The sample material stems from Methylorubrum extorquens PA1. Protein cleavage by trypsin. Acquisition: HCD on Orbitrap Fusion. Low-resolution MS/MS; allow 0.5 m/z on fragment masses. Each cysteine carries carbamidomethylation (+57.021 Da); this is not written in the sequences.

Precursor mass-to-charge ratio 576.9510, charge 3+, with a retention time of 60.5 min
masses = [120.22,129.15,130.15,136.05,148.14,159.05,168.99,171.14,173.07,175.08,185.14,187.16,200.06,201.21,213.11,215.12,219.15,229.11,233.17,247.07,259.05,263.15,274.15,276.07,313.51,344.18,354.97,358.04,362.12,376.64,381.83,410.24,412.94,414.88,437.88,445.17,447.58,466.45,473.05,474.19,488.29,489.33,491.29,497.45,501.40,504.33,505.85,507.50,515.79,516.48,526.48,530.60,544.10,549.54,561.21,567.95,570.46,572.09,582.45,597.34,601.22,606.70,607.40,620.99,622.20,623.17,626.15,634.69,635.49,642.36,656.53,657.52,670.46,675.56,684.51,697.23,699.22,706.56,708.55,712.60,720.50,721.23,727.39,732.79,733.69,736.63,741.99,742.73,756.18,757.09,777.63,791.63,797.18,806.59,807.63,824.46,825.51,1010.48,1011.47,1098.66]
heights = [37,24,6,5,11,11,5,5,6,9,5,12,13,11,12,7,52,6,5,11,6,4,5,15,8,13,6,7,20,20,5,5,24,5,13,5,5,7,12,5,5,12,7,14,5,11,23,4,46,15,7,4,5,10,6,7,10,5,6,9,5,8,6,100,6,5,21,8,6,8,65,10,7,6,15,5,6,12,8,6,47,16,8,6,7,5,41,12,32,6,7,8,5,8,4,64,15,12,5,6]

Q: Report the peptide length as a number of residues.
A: Its length is 15 residues.

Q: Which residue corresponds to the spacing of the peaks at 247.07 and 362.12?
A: Gap: 115.05 | Match: aspartate (D) | Residue mass: 115.03

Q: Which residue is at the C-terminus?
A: Arginine, written R.

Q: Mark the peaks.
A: {"Imm-F": 120.22, "Imm-W": 159.05, "y1": 175.08, "a2": 219.15, "b2-H2O": 229.11, "b2": 247.07, "b3-H2O": 344.18, "b3": 362.12, "y8++": 412.94, "y5": 489.33, "y9++": 505.85, "y10++": 570.46, "b10++": 620.99, "y11++": 634.69, "y12++": 684.51, "b13++": 721.23, "y7": 727.39, "y13++": 741.99, "y8": 824.46, "y8 13C": 825.51, "y9": 1010.48, "y9 13C": 1011.47}

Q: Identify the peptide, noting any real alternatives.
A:
  VFDVEEWPTHGGSLR (confident)

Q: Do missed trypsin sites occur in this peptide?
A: None.

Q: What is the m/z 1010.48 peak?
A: Peak at m/z 1010.48, assigned y9: the last 9 residues (WPTHGGSLR), charge 1+.

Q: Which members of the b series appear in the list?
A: b2, b3, b10 and b13.